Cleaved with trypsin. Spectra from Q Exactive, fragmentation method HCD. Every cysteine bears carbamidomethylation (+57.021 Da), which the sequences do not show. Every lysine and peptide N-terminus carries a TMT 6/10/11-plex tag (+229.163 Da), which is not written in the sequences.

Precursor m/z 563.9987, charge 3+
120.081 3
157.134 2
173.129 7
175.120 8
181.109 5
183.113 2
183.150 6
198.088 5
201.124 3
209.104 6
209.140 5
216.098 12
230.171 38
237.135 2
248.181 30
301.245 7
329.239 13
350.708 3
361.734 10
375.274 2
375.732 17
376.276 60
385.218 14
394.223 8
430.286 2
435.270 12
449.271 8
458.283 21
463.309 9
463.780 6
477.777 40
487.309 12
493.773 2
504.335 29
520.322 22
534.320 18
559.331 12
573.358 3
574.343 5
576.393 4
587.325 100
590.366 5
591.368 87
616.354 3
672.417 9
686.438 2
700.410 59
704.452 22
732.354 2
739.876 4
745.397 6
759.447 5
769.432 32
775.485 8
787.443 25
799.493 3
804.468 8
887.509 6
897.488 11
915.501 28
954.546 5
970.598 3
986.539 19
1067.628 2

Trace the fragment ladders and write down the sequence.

A precursor at m/z 563.9987 with charge 3+ means a neutral mass of 1688.974 Da.

y-ion series, C-terminus onward, starting at 19.018 (water plus a proton):
y1 376.276: +357.258 = K(+229.16)
y2 504.335: +128.059 = Q
y3 591.368: +87.033 = S
y4 704.452: +113.084 = L/I
y5 775.485: +71.033 = A
The gap from the last y ion to the whole peptide (MH+) is 914.50, which corresponds to an unresolved gap

We read the b series from the N-terminus, starting from a proton (1.007):
b1 329.239: +328.232 = V with the terminal +229.16
b2 458.283: +129.044 = E
b3 587.325: +129.042 = E
b4 700.410: +113.085 = L/I
b5 787.443: +87.033 = S
b6 915.501: +128.058 = Q
b7 986.539: +71.038 = A

Record: peptide VEELSQALSQK, matched; mass 1688.971 Da, calculated. Note that the steps do not separate L from I.

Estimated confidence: 0.99
Peak annotations:
m/z 173.13: int. LS-CO
m/z 183.11: int. LS-H2O
m/z 198.09: int. SQ-H2O
m/z 201.12: int. LS
m/z 216.10: int. SQ
m/z 230.17: cleaved tag
m/z 301.25: a(1)
m/z 329.24: b(1)
m/z 376.28: y(1)
m/z 430.29: a(2)
m/z 458.28: b(2)
m/z 487.31: y(2)-NH3
m/z 504.34: y(2)
m/z 559.33: a(3)
m/z 573.36: y(3)-H2O
m/z 574.34: y(3)-NH3
m/z 587.33: b(3)
m/z 591.37: y(3)
m/z 672.42: a(4)
m/z 686.44: y(4)-H2O
m/z 700.41: b(4)
m/z 704.45: y(4)
m/z 759.45: a(5)
m/z 769.43: b(5)-H2O
m/z 775.49: y(5)
m/z 787.44: b(5)
m/z 887.51: a(6)
m/z 897.49: b(6)-H2O
m/z 915.50: b(6)
m/z 986.54: b(7)